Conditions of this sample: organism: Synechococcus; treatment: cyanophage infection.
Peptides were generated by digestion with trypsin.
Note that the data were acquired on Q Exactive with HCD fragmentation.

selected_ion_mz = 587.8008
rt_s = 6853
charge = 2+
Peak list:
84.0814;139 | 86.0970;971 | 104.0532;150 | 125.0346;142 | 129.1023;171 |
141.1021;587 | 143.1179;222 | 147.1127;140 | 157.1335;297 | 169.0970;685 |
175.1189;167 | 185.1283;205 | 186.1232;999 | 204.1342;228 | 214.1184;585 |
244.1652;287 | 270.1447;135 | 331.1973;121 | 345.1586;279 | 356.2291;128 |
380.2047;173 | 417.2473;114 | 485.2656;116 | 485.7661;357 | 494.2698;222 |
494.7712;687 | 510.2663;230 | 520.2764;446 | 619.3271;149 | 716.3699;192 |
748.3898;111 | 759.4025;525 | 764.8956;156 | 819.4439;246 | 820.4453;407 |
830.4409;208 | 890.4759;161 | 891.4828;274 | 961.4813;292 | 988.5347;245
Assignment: NVMAPAAPFEK [99%]
Monoisotopic mass: 1173.5852 Da | Precursor mass error: +1.5 ppm | Explained intensity: 34% | Backbone bonds with an ion: 5 of 10 | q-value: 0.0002 | Residues the ladder does not order: N1-V2, P5-A7, P8-E10
Ions assigned: 84.0814 immonium K-NH3; 104.0532 immonium M; 129.1023 y1-H2O; 147.1127 y1; 186.1232 a2; 214.1184 b2; 345.1586 b3; 380.2047 y7^2; 520.2764 y4; 759.4025 y7; 830.4409 y8; 961.4813 y9